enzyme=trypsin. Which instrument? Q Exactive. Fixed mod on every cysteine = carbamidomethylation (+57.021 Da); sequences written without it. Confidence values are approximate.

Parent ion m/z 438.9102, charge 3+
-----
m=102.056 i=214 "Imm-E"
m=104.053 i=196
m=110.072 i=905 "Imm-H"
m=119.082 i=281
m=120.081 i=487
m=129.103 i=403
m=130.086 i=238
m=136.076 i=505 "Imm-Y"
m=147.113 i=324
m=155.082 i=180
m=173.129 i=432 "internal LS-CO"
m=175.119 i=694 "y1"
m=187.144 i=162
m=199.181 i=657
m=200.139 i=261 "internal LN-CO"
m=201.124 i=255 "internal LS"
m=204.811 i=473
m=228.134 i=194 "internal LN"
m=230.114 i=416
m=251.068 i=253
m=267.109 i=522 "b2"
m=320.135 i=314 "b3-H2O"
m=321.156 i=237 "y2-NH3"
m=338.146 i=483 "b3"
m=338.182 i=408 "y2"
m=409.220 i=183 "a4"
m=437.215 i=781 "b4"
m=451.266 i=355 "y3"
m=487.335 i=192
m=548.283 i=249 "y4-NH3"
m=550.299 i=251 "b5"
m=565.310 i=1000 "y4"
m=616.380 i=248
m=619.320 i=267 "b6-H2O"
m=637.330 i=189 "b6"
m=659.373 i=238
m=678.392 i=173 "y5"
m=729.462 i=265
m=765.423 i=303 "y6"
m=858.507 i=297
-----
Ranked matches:
#1 HEAVLSLNLYR	confident, 99%
Chemical formula: C59H95N17O17 | Theoretical neutral mass: 1313.7092 Da | Explained intensity: 63% | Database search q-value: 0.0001 | Precursor neutral mass: 1313.709 Da | Residues whose order the peaks leave open: H1-E2